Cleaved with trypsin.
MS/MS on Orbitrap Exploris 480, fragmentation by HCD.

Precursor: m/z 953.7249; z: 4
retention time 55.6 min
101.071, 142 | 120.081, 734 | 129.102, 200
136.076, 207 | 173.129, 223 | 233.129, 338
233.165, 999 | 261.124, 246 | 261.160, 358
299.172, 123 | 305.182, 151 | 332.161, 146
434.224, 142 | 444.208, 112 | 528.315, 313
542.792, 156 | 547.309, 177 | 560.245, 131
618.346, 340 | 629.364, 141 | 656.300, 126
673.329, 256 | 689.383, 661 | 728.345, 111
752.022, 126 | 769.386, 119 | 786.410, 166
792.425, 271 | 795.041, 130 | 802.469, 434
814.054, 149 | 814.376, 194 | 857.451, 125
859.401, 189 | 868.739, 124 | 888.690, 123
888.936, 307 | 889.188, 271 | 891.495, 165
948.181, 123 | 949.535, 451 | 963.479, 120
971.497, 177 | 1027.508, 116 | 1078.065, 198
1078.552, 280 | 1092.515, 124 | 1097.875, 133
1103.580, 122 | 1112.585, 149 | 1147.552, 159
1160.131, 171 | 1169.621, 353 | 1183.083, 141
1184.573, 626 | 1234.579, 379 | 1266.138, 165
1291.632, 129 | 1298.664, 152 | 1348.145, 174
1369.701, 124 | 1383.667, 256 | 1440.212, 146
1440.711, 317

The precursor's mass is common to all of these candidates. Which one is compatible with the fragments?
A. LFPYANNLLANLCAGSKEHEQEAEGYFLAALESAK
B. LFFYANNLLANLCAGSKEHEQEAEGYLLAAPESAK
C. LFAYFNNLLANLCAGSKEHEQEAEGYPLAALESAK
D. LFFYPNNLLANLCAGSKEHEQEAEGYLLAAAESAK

Candidate A.

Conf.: 99%
Assigned peaks: 101.07 [immonium Q], 120.08 [immonium F], 129.10 [y1-H2O], 136.08 [immonium Y], 233.13 [internal PY-CO], 233.17 [a2], 261.12 [internal PY], 261.16 [b2], 299.17 [internal LAN], 305.18 [y3], 332.16 [internal PYA], 434.22 [y4], 547.31 [y5], 560.25 [internal PYANN], 618.35 [y6], 673.33 [internal PYANNL], 689.38 [y7], 802.47 [y8], 888.69 [y33++++], 888.94 [y33++++ isotope], 889.19 [y33++++ 2nd isotope], 949.54 [y9], 1097.88 [y31+++], 1147.55 [y21++], 1169.62 [y11], 1184.57 [y33+++], 1234.58 [y23++], 1298.66 [y12], 1348.15 [y25++], 1369.70 [y13], 1383.67 [y26++], 1440.21 [y27++], 1440.71 [y27++ isotope]